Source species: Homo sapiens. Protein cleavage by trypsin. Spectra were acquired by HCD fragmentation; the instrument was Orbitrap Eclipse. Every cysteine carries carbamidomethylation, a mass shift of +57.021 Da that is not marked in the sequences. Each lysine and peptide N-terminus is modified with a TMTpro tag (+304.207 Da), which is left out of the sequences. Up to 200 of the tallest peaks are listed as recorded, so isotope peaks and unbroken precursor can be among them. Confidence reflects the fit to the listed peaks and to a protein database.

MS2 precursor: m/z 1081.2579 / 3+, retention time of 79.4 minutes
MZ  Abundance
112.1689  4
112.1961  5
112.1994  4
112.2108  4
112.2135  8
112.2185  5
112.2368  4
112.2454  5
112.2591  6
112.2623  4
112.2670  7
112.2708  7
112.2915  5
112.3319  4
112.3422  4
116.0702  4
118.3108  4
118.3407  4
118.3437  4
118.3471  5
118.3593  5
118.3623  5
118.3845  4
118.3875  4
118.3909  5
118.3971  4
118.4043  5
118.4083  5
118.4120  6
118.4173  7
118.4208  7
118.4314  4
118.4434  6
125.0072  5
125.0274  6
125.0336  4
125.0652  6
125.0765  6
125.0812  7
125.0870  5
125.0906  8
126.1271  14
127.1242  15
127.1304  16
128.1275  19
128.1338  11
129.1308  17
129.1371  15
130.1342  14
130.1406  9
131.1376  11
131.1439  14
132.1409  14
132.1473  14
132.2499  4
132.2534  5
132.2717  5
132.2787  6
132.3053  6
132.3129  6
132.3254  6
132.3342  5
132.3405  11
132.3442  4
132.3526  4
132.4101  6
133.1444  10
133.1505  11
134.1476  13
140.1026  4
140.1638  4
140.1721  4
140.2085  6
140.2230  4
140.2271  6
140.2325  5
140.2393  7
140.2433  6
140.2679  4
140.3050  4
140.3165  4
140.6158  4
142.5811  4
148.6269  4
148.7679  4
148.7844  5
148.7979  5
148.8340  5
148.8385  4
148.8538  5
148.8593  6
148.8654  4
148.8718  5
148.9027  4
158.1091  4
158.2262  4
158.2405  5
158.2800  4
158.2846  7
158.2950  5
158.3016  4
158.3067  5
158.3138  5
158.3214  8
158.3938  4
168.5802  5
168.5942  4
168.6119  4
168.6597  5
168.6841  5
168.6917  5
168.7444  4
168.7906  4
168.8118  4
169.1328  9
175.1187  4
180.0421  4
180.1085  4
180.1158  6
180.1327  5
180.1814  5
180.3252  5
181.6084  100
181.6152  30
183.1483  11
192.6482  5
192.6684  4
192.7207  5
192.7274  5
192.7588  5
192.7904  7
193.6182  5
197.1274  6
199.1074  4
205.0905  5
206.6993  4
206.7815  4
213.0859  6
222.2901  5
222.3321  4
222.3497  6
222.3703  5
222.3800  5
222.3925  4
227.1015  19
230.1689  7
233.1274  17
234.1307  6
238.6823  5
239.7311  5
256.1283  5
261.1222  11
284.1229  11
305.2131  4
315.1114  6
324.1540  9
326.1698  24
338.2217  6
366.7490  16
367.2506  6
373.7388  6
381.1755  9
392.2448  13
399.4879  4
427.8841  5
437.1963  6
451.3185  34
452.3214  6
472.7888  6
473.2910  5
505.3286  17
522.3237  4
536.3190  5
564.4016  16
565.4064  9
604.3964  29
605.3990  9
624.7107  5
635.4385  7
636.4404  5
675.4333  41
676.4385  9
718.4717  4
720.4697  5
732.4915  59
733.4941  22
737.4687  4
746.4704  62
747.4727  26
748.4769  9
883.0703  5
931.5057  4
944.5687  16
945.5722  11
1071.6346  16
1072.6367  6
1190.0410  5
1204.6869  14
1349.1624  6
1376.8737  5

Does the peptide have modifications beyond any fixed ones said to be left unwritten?
Modifications to report: none.

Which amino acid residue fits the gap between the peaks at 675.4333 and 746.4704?
The spacing comes out at 71.0371. That corresponds to alanine (A), residue mass 71.0371.

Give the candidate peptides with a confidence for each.
SLVAAPVEIAECGPEPIPYPDPALK
ID confidence: 99%

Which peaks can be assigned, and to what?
{"126.1271": "reporter ion", "127.1242": "reporter ion", "127.1304": "reporter ion", "128.1275": "reporter ion", "128.1338": "reporter ion", "129.1308": "reporter ion", "129.1371": "reporter ion", "130.1342": "reporter ion", "130.1406": "reporter ion", "131.1376": "reporter ion", "131.1439": "reporter ion", "132.1409": "reporter ion", "132.1473": "reporter ion", "133.1444": "reporter ion", "133.1505": "reporter ion", "134.1476": "reporter ion", "284.1229": "int(GPE)", "305.2131": "intact tag", "315.1114": "int(CGP)", "324.1540": "int(PEP)", "326.1698": "int(PVE)", "366.7490": "y4(2+)", "367.2506": "y4(2+) 13C", "381.1755": "int(GPEP)", "392.2448": "b1", "451.3185": "y1", "452.3214": "y1 13C", "472.7888": "y6(2+)", "473.2910": "y6(2+) 13C", "505.3286": "b2", "564.4016": "y2", "565.4064": "y2 13C", "604.3964": "b3", "605.3990": "b3 13C", "635.4385": "y3", "636.4404": "y3 13C", "675.4333": "b4", "676.4385": "b4 13C", "718.4717": "a5", "732.4915": "y4", "733.4941": "y4 13C", "746.4704": "b5", "747.4727": "b5 13C", "748.4769": "b5 13C2", "944.5687": "y6", "945.5722": "y6 13C", "1071.6346": "b8", "1072.6367": "b8 13C", "1204.6869": "y8"}